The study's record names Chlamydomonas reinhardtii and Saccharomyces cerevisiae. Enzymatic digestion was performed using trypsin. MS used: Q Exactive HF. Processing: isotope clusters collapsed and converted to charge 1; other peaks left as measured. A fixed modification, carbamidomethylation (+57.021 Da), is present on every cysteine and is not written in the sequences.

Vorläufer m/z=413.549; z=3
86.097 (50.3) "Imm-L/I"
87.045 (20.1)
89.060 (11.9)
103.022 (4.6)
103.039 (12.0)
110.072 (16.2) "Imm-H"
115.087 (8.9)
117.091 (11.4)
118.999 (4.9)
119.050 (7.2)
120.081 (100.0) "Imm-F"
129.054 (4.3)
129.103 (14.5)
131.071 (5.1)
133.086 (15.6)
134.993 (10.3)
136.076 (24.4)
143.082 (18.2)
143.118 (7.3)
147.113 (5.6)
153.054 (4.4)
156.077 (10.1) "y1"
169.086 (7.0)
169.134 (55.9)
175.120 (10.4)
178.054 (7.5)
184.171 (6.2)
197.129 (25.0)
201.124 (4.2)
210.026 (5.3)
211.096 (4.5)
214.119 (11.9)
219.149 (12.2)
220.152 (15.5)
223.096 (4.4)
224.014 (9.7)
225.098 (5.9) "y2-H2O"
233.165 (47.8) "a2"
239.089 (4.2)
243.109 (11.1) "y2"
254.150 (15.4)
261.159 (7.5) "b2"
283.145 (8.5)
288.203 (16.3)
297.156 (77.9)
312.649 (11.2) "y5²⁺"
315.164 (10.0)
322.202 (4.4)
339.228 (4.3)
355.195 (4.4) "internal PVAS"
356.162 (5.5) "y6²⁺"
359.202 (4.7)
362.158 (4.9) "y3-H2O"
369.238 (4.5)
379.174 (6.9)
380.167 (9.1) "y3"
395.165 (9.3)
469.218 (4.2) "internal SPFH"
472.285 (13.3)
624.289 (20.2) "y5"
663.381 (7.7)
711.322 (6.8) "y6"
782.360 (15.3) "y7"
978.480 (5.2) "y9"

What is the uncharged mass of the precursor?
In daltons, 1237.625, from (m/z − 1.00728) × 3.

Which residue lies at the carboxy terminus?
Histidine, symbol H.

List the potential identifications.
FLPVASPFHSH, probability 0.99

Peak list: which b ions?
b2.